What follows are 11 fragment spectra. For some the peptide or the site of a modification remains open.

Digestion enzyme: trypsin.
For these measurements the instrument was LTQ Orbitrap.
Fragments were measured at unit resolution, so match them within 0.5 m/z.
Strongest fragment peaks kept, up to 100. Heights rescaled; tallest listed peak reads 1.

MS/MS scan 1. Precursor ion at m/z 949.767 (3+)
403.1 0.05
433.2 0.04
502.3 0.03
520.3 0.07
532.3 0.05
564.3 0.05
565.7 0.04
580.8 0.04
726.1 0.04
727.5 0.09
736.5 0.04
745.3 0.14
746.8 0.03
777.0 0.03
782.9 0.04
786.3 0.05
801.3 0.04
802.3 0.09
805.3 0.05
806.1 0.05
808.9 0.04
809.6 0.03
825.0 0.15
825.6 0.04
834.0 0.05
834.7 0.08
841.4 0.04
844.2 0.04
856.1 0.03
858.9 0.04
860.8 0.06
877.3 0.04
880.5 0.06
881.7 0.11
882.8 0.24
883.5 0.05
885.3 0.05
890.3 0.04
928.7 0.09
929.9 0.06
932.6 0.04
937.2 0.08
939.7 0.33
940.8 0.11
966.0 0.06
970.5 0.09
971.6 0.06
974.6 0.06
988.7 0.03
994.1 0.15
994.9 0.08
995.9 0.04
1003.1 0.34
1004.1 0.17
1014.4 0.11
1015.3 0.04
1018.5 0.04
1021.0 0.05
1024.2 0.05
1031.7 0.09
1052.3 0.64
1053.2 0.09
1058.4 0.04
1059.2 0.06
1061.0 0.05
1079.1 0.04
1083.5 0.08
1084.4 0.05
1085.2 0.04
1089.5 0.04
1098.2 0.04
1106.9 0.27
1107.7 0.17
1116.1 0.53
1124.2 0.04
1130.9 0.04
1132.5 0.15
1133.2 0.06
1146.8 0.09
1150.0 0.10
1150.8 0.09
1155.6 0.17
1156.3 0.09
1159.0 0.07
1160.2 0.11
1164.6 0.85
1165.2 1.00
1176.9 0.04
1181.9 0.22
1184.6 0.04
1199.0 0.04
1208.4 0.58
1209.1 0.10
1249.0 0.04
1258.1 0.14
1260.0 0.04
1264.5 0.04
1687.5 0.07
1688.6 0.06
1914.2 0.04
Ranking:
  FGEVSPQPGALPHVGM[Oxidation]AAAGGGGSNVSS[Phospho]GR 45%
  FGEVSPQPGALPHVGM[Oxidation]AAAGGGGSNVS[Phospho]SGR 45%
  FGEVSPQPGALPHVGM[Oxidation]AAAGGGGS[Phospho]NVSSGR 5%
The fragments leave the site open.
Peak identities, taking the likeliest candidate: 1164.6 = y25++, 1052.3 = y23++, 1208.4 = y26++, 1116.1 = y24++, 1003.1 = b22++, 939.7 = y20++, 1106.9 = y24-H2O++, 882.8 = y19++, 1181.9 = b26++, 1155.6 = y25-H2O++, 994.1 = b22-H2O++, 1132.5 = b25++, 745.3 = b7 or y8-H3PO4, 1014.4 = y11, 881.7 = b18++ or y28+++, 1031.7 = b23++, 970.5 = b10, 1156.3 = y13 or y25-NH3++, 834.7 = y18++, 937.2 = b20-H2O++, 1083.5 = b11, 520.3 = b5, 1159.0 = y26-H3PO4++, 971.6 = b10 iso1, 974.6 = b21++, 786.3 = y7, 1084.4 = b11 iso1, 834.0 = y19-H3PO4++, 1015.3 = y11 iso1, 1058.4 = y13-H3PO4, 433.2 = b4, 502.3 = b5-H2O

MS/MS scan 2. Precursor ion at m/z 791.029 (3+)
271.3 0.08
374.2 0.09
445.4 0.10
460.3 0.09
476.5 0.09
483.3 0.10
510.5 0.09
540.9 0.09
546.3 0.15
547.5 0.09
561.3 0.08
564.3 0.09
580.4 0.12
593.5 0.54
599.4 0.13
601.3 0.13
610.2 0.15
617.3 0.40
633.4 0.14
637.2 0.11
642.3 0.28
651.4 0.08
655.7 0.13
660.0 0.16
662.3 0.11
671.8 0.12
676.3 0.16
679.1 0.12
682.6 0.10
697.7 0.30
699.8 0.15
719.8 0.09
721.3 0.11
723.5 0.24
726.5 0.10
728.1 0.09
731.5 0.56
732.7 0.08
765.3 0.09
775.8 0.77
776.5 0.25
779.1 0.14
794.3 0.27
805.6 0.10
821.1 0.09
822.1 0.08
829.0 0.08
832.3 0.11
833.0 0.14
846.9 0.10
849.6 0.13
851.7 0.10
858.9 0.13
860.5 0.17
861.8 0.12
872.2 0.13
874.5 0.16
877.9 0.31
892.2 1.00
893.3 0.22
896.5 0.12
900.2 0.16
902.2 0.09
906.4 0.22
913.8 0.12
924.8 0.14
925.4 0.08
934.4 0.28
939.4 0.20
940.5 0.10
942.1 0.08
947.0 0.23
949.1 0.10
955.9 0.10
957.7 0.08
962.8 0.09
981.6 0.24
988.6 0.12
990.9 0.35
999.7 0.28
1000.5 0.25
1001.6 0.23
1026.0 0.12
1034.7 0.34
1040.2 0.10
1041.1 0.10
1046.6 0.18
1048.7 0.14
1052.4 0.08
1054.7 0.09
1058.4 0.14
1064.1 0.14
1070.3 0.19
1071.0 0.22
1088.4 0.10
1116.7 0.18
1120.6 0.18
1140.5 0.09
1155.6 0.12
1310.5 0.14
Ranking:
  DLS[Phospho]PAGSLAPVS[Phospho]PLM[Oxidation]AAATAAAGR 95%
Peak identities: 892.2 = b9, 775.8 = y16++, 731.5 = y15-H2O++, 593.5 = y13-H3PO4++, 617.3 = y7, 1034.7 = b21++, 877.9 = b17++, 642.3 = y13++, 999.7 = b20++, 794.3 = b9-H3PO4, 893.3 = b9 iso1, 906.4 = y10, 610.2 = b7-H3PO4, 546.3 = y6, 988.6 = y21++, 832.3 = y17++, 1088.4 = b11, 374.2 = y4, 829.0 = b17-H3PO4++

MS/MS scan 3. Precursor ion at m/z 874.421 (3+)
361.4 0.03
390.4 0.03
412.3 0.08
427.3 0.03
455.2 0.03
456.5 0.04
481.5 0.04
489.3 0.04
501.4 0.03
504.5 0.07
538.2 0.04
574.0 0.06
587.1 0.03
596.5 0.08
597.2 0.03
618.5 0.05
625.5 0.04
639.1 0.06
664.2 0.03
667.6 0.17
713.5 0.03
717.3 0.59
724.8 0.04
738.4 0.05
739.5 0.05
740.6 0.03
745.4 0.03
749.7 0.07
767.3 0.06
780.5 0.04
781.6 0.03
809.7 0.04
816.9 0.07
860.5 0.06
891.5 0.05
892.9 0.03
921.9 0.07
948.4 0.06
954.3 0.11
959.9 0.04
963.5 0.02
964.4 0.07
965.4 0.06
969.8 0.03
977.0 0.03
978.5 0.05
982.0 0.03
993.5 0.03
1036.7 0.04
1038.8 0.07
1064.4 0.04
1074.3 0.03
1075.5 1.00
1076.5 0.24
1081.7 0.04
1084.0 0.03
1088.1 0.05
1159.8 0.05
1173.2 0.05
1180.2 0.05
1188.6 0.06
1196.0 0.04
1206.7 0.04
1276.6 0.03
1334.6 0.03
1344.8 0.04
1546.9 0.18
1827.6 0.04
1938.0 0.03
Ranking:
  TNS[Phospho]AAAALAAAAAAAGVLPPPLGAS[Phospho]GGSR 30%
  TNS[Phospho]AAAALAAAAAAAGVLPPPLGASGGS[Phospho]R 25%
  T[Phospho]NSAAAALAAAAAAAGVLPPPLGAS[Phospho]GGSR 20%
  T[Phospho]NSAAAALAAAAAAAGVLPPPLGASGGS[Phospho]R 20%
The fragments leave the site open.
Peak identities, taking the likeliest candidate: 1075.5 = y11, 717.3 = b17++, 1076.5 = y11 iso1, 1546.9 = b18, 667.6 = b16++ or b7, 978.5 = y10, 1206.7 = b14, 1344.8 = y14, 780.5 = b8, 1334.6 = b16, 427.3 = b5-H3PO4, 993.5 = b11

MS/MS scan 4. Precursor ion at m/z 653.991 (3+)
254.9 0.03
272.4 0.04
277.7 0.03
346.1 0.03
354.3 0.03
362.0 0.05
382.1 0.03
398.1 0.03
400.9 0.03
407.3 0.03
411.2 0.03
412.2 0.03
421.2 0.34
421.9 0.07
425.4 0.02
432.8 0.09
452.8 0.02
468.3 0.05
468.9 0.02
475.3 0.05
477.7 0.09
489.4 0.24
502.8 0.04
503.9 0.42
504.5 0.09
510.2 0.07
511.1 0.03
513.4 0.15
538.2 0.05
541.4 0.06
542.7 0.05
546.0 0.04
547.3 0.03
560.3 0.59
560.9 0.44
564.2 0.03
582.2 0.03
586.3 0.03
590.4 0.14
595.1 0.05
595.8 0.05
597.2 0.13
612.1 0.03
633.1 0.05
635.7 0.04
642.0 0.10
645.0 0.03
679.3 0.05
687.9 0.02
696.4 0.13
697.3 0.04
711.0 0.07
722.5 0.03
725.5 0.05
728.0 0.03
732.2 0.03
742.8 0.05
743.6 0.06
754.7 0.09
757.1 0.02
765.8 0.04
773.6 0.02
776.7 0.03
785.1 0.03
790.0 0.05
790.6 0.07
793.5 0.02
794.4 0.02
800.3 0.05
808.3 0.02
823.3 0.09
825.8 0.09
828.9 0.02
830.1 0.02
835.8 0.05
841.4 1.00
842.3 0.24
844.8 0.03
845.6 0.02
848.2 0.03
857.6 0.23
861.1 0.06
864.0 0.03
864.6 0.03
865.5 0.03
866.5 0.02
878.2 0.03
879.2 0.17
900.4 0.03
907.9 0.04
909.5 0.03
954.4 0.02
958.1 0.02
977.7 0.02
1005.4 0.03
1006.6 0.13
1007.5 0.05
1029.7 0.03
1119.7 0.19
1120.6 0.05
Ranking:
  AAPAAASRPAAALPSAS[Phospho]SGAGK 60%
  AAPAAASRPAAALPSASS[Phospho]GAGK 30%
  AAPAAASRPAAALPS[Phospho]ASSGAGK 5%
The fragments leave the site open.
Peak identities, taking the likeliest candidate: 841.4 = y9, 560.3 = b13++, 503.9 = b12++, 421.2 = y9++, 842.3 = y9 iso1, 1119.7 = b13, 879.2 = b20++, 513.4 = y11++, 696.4 = b8, 1006.6 = b12, 823.3 = y9-H2O, 825.8 = y18++, 754.7 = y16++, 432.8 = b10++, 477.7 = y10++, 1007.5 = b12 iso1, 1120.6 = b13 iso1, 697.3 = b8 iso1, 864.6 = b10, 722.5 = b17-H3PO4++, 586.3 = y6, 793.5 = b9, 830.1 = b20-H3PO4++, 954.4 = y10

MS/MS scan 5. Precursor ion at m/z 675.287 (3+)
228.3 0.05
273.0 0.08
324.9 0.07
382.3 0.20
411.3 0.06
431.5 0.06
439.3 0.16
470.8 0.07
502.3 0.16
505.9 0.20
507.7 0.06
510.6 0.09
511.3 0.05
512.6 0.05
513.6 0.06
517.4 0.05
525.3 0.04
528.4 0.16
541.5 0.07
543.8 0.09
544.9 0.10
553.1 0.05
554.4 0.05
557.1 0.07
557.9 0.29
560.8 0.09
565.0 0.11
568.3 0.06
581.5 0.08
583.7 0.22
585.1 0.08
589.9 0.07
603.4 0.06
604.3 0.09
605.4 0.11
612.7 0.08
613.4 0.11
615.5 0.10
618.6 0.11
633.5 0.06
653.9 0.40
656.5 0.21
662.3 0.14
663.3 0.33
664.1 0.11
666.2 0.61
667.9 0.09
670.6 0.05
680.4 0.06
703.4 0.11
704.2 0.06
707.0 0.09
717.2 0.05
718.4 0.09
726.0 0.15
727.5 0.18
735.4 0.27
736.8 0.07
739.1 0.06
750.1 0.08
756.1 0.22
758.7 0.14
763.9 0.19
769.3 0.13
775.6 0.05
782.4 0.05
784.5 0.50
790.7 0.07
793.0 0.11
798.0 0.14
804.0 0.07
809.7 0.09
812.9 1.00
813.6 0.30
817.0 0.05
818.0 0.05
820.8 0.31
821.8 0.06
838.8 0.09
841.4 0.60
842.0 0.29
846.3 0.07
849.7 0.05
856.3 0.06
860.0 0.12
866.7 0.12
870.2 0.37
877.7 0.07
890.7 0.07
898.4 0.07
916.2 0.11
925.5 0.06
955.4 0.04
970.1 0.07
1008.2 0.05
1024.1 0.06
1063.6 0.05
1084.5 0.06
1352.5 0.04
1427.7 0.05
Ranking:
  GGGGGGGGGGLPAM[Oxidation]SHAGS[Phospho]M[Oxidation]ALR 55%
  GGGGGGGGGGLPAM[Oxidation]S[Phospho]HAGSM[Oxidation]ALR 45%
The fragments leave the site open.
Peak identities, taking the likeliest candidate: 812.9 = y16++, 666.2 = b11-H2O, 841.4 = y17++, 784.5 = y15++ or b20-H3PO4++, 870.2 = y18++, 820.8 = y18-H3PO4++, 735.4 = y15-H3PO4++, 756.1 = y14++, 382.3 = b12-H2O++ or b7-H2O, 763.9 = y16-H3PO4++, 727.5 = y13++, 860.0 = b21-H2O++, 613.4 = y11-H2O++, 703.4 = y7-H3PO4, 618.6 = y20+++, 543.8 = b15++, 707.0 = y14-H3PO4++, 718.4 = y13-H2O++, 898.4 = y19++, 704.2 = y7-H3PO4 iso1, 925.5 = b22++, 849.7 = y19-H3PO4++, 553.1 = b10-H2O, 955.4 = y21++

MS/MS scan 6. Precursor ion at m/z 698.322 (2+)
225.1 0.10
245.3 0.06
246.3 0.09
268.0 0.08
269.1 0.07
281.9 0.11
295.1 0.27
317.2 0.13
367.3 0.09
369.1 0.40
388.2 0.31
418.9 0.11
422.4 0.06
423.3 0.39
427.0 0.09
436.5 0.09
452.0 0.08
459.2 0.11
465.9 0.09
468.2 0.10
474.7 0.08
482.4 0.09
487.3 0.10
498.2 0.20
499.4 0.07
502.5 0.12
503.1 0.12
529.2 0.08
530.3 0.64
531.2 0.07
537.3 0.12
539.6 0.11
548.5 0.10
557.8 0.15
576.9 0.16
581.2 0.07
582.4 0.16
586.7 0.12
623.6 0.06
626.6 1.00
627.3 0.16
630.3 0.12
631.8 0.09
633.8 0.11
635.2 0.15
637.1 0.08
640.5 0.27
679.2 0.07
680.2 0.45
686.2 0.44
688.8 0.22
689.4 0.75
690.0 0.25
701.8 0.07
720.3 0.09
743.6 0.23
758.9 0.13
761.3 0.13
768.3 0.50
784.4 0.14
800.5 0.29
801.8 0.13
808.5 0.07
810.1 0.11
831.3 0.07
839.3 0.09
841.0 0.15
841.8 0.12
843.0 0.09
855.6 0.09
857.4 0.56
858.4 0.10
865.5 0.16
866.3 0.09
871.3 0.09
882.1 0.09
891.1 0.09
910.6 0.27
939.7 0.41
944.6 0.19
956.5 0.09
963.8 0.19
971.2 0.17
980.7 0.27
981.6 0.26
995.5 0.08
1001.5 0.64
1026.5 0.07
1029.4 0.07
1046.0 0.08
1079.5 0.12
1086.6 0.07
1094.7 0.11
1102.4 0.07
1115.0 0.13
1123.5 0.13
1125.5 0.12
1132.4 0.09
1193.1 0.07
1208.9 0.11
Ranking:
  S[Phospho]GGLGSGGAAAAAAAAR 99%
Peak identities: 689.4 = prec-H2O++, 530.3 = y6, 1001.5 = y13, 857.4 = y11, 768.3 = b11-H3PO4, 388.2 = y4, 800.5 = y10, 910.6 = b13-H3PO4, 743.6 = y9, 498.2 = b7-H3PO4, 944.6 = y12, 557.8 = y14++, 635.2 = b8-H2O, 1123.5 = b16-H3PO4, 317.2 = y3, 1079.5 = b14, 459.2 = y5, 225.1 = b2, 858.4 = y11 iso1, 839.3 = b12-H3PO4, 246.3 = y2, 452.0 = b5, 531.2 = y6 iso1

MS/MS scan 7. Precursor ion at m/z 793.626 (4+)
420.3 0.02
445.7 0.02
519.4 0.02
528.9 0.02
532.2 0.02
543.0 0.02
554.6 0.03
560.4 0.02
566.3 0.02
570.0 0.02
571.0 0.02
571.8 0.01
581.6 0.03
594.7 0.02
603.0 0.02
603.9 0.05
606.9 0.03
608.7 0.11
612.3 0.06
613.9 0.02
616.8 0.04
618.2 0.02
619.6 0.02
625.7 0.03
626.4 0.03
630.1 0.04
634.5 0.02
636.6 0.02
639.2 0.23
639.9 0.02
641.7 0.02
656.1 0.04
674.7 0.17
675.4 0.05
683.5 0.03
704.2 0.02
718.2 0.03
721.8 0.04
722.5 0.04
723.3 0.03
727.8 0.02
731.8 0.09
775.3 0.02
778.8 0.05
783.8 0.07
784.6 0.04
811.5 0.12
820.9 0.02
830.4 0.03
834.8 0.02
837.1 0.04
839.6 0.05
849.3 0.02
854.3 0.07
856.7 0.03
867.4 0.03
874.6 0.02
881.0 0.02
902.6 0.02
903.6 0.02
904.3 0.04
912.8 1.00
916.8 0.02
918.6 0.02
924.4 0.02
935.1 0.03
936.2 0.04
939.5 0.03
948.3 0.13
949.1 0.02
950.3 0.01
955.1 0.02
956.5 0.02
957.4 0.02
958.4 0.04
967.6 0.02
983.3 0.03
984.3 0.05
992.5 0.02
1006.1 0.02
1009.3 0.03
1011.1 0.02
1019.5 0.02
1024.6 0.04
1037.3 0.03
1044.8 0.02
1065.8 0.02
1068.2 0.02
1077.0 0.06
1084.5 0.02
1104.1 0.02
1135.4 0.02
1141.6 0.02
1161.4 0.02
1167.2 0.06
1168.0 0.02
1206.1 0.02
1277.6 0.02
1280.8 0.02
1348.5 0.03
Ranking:
  AGS[Phospho]ATS[Phospho]SLDGGAAAAPARPSGPPPQVGAPLGTPK 20%
  AGS[Phospho]AT[Phospho]SSLDGGAAAAPARPSGPPPQVGAPLGTPK 20%
  AGS[Phospho]ATSS[Phospho]LDGGAAAAPARPSGPPPQVGAPLGTPK 15%
  AGSAT[Phospho]S[Phospho]SLDGGAAAAPARPSGPPPQVGAPLGTPK 10%
The fragments leave the site open.
Peak identities, taking the likeliest candidate: 912.8 = y19++, 639.2 = b14++, 674.7 = b15++ or b16-H3PO4++, 948.3 = y20++, 608.7 = y19+++, 612.3 = y6, 839.6 = y9, 1348.5 = b15, 683.5 = y7, 1135.4 = b12

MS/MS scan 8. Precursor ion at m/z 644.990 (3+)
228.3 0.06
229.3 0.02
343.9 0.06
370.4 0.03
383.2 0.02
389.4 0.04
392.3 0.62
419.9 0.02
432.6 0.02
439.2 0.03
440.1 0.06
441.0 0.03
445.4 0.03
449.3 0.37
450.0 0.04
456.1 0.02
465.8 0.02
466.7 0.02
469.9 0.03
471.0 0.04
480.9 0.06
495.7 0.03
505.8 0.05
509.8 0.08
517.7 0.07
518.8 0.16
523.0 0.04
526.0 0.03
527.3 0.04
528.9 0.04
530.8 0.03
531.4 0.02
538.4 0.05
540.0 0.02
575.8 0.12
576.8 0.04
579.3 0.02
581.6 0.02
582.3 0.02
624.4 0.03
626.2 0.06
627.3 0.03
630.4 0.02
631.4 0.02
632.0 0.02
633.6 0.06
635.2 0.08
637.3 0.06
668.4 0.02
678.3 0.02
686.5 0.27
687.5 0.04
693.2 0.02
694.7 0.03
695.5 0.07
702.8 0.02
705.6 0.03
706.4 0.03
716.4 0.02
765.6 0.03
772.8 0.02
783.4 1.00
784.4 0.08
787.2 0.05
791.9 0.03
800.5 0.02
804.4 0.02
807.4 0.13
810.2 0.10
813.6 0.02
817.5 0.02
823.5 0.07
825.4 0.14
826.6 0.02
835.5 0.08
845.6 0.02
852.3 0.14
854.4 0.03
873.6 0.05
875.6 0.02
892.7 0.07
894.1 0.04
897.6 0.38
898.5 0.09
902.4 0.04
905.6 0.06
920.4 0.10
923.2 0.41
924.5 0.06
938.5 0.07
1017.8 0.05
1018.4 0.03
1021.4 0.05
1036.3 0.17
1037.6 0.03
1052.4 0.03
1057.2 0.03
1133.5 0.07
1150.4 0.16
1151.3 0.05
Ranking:
  VLSS[Phospho]DIDLLNPPAELEK 65%
  VLS[Phospho]SDIDLLNPPAELEK 35%
The fragments leave the site open.
Peak identities, taking the likeliest candidate: 783.4 = y7, 392.3 = y7++, 923.2 = b8, 897.6 = y8, 449.3 = y8++, 686.5 = y6, 1036.3 = b9, 518.8 = b9++, 1150.4 = b10, 852.3 = y15-NH3++ or y15-H2O++, 825.4 = b8-H3PO4, 575.8 = b10++, 810.2 = b7, 898.5 = y8 iso1, 784.4 = y7 iso1, 938.5 = b9-H3PO4, 1151.3 = b10 iso1, 687.5 = y6 iso1, 1052.4 = b10-H3PO4, 582.3 = b5, 826.6 = b8-H3PO4 iso1

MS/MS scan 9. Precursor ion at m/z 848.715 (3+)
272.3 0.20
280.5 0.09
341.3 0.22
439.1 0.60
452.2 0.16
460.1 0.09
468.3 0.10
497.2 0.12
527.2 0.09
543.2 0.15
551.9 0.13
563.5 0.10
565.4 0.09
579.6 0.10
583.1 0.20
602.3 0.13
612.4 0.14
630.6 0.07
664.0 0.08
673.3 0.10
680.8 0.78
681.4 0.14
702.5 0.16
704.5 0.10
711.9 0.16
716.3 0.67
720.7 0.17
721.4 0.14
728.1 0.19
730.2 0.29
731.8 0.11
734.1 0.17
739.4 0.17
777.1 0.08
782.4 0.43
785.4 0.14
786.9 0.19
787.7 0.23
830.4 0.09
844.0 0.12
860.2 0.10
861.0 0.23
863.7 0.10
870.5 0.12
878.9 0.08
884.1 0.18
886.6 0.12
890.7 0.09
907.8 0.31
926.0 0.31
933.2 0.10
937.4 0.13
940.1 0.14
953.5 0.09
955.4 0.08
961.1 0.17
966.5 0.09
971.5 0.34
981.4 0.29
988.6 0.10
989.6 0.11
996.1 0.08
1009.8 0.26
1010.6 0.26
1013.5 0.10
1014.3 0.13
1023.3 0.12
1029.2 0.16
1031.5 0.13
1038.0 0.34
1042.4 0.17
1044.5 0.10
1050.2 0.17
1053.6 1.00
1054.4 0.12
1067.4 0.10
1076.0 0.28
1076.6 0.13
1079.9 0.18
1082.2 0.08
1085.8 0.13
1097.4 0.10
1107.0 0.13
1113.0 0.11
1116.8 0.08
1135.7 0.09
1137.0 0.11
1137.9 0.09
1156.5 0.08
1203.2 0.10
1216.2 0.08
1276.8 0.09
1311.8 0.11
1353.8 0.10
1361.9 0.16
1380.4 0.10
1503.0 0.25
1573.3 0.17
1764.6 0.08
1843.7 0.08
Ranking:
  GGGAAGVTS[Phospho]PAAVAAAAAAAGALM[Oxidation]GSS[Phospho]PR 60%
  GGGAAGVT[Phospho]SPAAVAAAAAAAGALM[Oxidation]GSS[Phospho]PR 20%
  GGGAAGVTS[Phospho]PAAVAAAAAAAGALM[Oxidation]GS[Phospho]SPR 5%
The fragments leave the site open.
Peak identities, taking the likeliest candidate: 1053.6 = b26++, 680.8 = b17++, 716.3 = b18++, 439.1 = y3, 1038.0 = y22++, 971.5 = y9, 907.8 = b23++, 730.2 = y6, 981.4 = b24++, 787.7 = b20++, 341.3 = y3-H3PO4, 272.3 = y2, 583.1 = y5, 1042.4 = y10, 961.1 = b25-H3PO4++, 452.2 = b7-H2O, 1076.6 = b13, 1137.0 = b27++ or b28-H3PO4++, 1044.5 = b26-H2O++, 953.5 = y9-H2O, 664.0 = y14++

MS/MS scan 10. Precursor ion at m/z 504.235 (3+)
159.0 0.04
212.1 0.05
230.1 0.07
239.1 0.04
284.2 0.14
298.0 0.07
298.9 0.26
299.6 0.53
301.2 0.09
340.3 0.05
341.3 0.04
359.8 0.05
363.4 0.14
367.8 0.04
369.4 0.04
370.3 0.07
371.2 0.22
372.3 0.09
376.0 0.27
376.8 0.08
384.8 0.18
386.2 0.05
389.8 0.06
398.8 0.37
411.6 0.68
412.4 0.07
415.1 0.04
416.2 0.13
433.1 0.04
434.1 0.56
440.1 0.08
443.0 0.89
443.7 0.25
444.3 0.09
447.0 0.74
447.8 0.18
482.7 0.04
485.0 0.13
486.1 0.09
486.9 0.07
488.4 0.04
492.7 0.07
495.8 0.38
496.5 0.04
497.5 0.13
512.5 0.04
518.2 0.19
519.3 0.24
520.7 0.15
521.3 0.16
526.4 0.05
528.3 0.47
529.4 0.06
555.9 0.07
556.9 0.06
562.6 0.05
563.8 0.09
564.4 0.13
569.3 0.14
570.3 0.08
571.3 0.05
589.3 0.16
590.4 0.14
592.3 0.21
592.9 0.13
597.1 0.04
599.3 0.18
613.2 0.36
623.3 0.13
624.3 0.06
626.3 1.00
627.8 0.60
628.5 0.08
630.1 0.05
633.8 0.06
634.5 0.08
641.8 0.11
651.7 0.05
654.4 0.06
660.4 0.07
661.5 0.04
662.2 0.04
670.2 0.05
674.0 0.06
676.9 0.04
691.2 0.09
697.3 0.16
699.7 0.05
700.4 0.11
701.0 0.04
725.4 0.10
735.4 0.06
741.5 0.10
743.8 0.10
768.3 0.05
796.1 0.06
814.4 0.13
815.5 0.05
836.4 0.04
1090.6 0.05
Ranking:
  GTAASAAAAAAAGS[Phospho]PSAK 85%
  GTAASAAAAAAAGSPS[Phospho]AK 15%
The fragments leave the site open.
Peak identities, taking the likeliest candidate: 626.3 = y6, 627.8 = y16-H3PO4++, 434.1 = b12-H2O++, 528.3 = y6-H3PO4, 398.8 = b11-H2O++, 443.7 = b12++, 592.3 = y15-H3PO4++, 599.3 = y7-H3PO4, 384.8 = y8++, 697.3 = y7, 363.4 = b10-H2O++, 569.3 = y5, 814.4 = b11, 725.4 = b10-H2O, 741.5 = y9-H3PO4, 301.2 = b4, 230.1 = b3, 529.4 = y6-H3PO4 iso1, 633.8 = b17-H3PO4++, 768.3 = y8, 815.5 = b11 iso1, 212.1 = b3-H2O, 159.0 = b2, 676.9 = y16++

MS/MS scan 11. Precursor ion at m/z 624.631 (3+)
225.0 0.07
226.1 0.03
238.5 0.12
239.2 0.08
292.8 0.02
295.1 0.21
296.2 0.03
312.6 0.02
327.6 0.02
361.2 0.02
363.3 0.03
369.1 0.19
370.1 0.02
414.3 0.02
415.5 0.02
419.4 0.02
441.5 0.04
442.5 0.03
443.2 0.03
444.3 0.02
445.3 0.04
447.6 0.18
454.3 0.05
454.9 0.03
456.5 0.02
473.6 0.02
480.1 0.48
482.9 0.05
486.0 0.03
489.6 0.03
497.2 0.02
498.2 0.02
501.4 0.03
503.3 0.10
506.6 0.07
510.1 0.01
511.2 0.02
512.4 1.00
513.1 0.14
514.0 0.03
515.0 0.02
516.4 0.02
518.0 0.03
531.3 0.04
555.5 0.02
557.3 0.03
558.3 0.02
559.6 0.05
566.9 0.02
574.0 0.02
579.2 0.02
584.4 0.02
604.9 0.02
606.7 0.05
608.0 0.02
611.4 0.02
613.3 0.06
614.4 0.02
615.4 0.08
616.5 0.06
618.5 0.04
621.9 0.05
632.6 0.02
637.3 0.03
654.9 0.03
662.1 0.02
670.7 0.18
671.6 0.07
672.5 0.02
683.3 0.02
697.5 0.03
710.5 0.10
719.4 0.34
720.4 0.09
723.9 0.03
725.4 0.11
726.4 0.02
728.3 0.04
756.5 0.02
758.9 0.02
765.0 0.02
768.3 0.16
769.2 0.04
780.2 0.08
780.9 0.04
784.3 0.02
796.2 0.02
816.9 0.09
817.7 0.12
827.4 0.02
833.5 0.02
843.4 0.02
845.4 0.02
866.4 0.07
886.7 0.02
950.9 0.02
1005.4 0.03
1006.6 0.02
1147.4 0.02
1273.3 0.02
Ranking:
  AAPPPPPAPAPKT[Phospho]GT[Phospho]SVR 70%
  AAPPPPPAPAPKT[Phospho]GTS[Phospho]VR 25%
The fragments leave the site open.
Peak identities, taking the likeliest candidate: 512.4 = y15-H3PO4+++ or y14+++, 480.1 = y14-H3PO4+++ or y13+++, 719.4 = y14-H3PO4++ or y13++, 768.3 = y14++, 503.3 = y8++ or a6, 816.9 = y15++, 780.2 = y6, 531.3 = b6, 501.4 = y5-H3PO4, 1005.4 = y8, 637.3 = b13++